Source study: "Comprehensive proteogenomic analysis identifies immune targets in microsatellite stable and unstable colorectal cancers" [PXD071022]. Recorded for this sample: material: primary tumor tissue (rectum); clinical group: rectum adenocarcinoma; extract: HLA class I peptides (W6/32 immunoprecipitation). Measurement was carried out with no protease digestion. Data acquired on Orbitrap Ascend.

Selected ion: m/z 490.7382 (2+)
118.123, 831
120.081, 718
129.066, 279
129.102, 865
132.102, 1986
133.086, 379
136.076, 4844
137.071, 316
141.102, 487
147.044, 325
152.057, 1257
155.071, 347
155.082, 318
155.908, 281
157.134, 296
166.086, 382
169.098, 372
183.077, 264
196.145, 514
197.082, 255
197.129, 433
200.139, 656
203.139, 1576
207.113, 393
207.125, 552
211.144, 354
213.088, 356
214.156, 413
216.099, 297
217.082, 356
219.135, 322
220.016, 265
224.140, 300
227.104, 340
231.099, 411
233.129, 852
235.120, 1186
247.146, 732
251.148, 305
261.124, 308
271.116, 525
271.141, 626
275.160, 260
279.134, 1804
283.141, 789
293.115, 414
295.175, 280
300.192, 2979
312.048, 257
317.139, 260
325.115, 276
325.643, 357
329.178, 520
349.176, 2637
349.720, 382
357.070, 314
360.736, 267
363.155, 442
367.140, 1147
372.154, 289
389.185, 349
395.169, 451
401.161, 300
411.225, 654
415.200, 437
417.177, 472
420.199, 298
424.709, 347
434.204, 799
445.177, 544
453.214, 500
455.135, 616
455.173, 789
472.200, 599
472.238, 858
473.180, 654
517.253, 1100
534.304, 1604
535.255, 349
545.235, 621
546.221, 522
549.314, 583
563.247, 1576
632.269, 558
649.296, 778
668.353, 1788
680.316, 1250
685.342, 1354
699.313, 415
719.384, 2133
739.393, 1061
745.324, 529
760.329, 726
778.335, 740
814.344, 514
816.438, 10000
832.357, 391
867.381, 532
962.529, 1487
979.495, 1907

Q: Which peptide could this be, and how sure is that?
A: QAAYESQAL
Conf.: confident

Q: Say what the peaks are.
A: 132.102: y1; 136.076: imm Y; 183.077: b2-NH3; 203.139: y2; 271.141: b3; 417.177: b4-NH3; 434.204: b4; 535.255: a5; 545.235: b5-H2O; 546.221: b5-NH3; 563.247: b5; 632.269: b6-H2O; 760.329: b7-H2O; 778.335: b7
Looks chimeric with: YPGQPHPAL [z=2] - 261.124: b2; 300.192: y3; 534.304: y5; 680.316: b6; 719.384: y7; 816.438: y8